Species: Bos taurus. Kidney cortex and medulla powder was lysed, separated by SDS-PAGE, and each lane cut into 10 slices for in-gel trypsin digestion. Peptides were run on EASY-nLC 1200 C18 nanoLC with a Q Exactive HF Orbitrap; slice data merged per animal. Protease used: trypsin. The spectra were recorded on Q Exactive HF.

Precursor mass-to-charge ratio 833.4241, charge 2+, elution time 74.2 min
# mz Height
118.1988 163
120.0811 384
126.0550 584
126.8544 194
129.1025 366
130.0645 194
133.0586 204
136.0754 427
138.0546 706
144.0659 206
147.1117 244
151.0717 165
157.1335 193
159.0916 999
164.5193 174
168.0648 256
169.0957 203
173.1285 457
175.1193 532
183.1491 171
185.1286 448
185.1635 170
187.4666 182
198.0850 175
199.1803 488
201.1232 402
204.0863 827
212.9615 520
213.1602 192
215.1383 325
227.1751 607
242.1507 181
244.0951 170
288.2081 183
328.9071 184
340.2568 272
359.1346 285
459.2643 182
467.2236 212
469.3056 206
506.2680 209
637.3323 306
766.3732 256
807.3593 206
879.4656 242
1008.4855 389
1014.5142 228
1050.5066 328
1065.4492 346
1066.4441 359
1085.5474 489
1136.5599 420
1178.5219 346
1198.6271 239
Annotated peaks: y1 175.1193, y3 467.2236, y5 637.3323, y6 766.3732, y7 879.4656, y9 1136.5599, b2 201.1232, a2 173.1285, Y immonium 136.0754
Putative peptide: SLTDLQELEAVYER
Assignment confidence: very strong
Alternative assignments: none found
Explained intensity: 19%; Organism: Bos taurus; Measured neutral mass: 1664.834 Da; Order not fixed by the main ion series: S1-L2, T3-L5, Q6-E7, A10-V11, Y12-E13
Probably co-isolated: LLLEIADNPEVVDVK, 2+, precursor 833.97. Ions: y1 147.1117, b2 227.1751, b3 340.2568, b4 469.3056, y9 1014.5142, y10 1085.5474, y11 1198.6271